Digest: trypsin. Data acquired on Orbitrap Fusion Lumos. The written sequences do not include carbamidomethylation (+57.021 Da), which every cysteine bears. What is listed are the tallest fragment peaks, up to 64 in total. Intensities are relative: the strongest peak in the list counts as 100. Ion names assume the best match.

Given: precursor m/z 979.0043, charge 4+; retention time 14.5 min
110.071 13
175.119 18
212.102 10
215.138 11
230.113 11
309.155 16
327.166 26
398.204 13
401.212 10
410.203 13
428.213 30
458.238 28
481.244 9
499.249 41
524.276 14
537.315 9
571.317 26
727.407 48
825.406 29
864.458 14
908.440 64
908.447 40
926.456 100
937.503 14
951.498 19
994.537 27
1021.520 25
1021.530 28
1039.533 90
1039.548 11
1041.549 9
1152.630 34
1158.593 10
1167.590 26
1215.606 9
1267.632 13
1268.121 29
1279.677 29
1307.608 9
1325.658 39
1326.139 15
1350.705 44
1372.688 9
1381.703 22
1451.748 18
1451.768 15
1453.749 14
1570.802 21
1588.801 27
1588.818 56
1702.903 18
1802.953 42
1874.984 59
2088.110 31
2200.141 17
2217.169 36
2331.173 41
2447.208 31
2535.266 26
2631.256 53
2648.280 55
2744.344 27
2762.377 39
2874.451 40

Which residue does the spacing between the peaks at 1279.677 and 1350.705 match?
It works out to 71.028, which fits alanine (A) (residue mass 71.037).

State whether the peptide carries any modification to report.
No reportable modification.

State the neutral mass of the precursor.
(m/z − 1.00728) × 4 = 3911.988 Da.

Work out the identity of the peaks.
175.119 = y1 +R; 401.212 = y3 +PE; 458.238 = y4 +G; 571.317 = y5 +L; 727.407 = y7 +GV; 864.458 = y8 +H; 951.498 = y9 +S; 1279.677 = y12 +LQS; 1350.705 = y13 +A; 1451.768 = y14 +T; 1588.818 = y15 +H; 1802.953 = y17 +TL; 937.503 = y18²⁺ +A; 2088.110 = y20 +TL; 2217.169 = y21 +E; 2447.208 = y23 +DD; 1267.632 = y24²⁺ +S; 2648.280 = y25 +N; 2874.451 = y27 +IL; 398.204 = b4; 499.249 = b5 +T; 825.406 = b8 +PTQ; 926.456 = b9 +T; 1039.548 = b10 +I; 1152.630 = b11 +I; 1021.520 = y10-NH3; 1570.802 = y15-H2O; 2200.141 = y21-NH3; 1215.606 = y23-NH3²⁺; 2631.256 = y25-NH3; 2744.344 = y26-NH3; 1372.688 = y26-NH3²⁺; 481.244 = b5-H2O; 908.447 = b9-H2O; 1021.530 = b10-H2O; 212.102 = internal TQ-H2O; 215.138 = internal TI; 230.113 = internal TQ; 309.155 = internal PTQ-H2O; 327.166 = internal PTQ; 428.213 = internal PTQT; 110.071 = Imm-H

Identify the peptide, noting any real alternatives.
APTQTPTQTIILNSDDETLATLHTALQSSHGVLGPER [confident, 99%]